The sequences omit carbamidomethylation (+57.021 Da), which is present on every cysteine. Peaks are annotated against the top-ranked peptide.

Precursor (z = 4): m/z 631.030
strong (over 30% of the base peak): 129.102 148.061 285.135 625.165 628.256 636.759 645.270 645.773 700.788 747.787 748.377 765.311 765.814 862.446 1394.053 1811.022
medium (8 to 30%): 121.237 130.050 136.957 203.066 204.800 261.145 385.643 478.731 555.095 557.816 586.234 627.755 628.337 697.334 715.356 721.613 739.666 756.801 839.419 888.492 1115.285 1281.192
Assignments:
* 130.050 = y1-H2O
* 148.061 = y1
* 203.066 = a2
* 261.145 = y2
* 586.234 = b11^2
* 627.755 = b12-H2O^2
* 636.759 = b12^2
* 700.788 = b13^2
* 748.377 = y6
* 756.801 = b14-NH3^2
* 765.311 = b14^2
* 765.814 = b14^2 13C
Best candidate: DDSQGKHSDSNTQEMLTKEELE
P(correct): 0.90
Not ruled out: -
Modifications: none
Formula: C100H161N29O45S
Monoisotopic mass: 2520.0922 Da
Matched intensity: 40%
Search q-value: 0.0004
From protein: SWI/SNF complex subunit SMARCC2 (LOC113499562, A0A7E5W5W6)
Precursor neutral mass: 2520.091 Da

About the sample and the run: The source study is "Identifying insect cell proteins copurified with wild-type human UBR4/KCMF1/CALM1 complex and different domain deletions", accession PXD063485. Sample organism: Trichoplusia ni. Sample conditions: strain: High Five cells; material: purified recombinant human UBR4/KCMF1/CALM1 complex with copurified insect proteins; extract: HisTrap affinity and size-exclusion purification. Digestion: Asp-N. The fragmentation method was HCD, and the measurements were made on Orbitrap Exploris 480.